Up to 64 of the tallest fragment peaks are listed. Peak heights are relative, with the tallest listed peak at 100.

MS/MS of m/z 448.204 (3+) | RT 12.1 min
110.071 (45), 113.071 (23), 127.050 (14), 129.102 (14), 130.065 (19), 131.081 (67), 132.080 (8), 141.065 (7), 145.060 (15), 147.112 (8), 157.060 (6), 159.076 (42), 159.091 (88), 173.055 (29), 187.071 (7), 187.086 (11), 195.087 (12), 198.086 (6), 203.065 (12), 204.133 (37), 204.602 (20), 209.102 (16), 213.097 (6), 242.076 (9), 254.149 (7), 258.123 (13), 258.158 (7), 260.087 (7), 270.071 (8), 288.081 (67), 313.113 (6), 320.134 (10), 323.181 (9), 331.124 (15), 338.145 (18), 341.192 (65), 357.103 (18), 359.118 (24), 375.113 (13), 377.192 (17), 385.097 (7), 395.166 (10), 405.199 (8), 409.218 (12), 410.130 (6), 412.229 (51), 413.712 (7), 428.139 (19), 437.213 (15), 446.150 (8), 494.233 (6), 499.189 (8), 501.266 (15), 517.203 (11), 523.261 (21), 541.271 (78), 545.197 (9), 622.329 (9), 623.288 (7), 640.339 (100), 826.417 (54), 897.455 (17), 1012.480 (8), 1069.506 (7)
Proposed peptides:
1. ASN[+0.9840]GDAWVEAHGK, 0.98
Mods: deamidation on N3
Intensity explained: 81%
Taxon: Mus musculus
Order taken from the database: A1-S2
Peaks accounted for: y1 at 147.112, y2 at 204.133, y3 at 341.192, y4 at 412.229, y5 at 541.271, y6 at 640.339, y7 at 826.417, y7++ at 413.712, y8 at 897.455, y9 at 1012.480, y10 at 1069.506, b2 at 159.076, b4 at 331.124, b5 at 446.150, y1-H2O at 129.102, y3-H2O at 323.181, y5-H2O at 523.261, y6-H2O at 622.329, y7-NH3++ at 405.199, b2-H2O at 141.065, b4-H2O at 313.113, b5-H2O at 428.139, a2 at 131.081, int(N[+0.9840]G-CO) at 145.060, int(N[+0.9840]G) at 173.055, int(DA) at 187.071, int(HG) at 195.087, int(SN[+0.9840]) at 203.065, int(AH) at 209.102, int(SN[+0.9840]G-H2O) at 242.076, int(AW) at 258.123, int(SN[+0.9840]G) at 260.087, int(N[+0.9840]GD) at 288.081, int(EAH-H2O) at 320.134, int(EAH) at 338.145, int(N[+0.9840]GDA) at 359.118, int(SN[+0.9840]GD) at 375.113, int(EAHG) at 395.166, int(VEAH) at 437.213, imm(H) at 110.071, imm(W) at 159.091

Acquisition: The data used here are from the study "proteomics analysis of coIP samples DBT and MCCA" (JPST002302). The material is from Mus musculus. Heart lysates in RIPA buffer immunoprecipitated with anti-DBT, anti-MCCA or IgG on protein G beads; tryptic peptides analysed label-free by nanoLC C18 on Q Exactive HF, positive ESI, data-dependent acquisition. Proteins were subjected to digestion with trypsin. Ion dissociation was performed by HCD.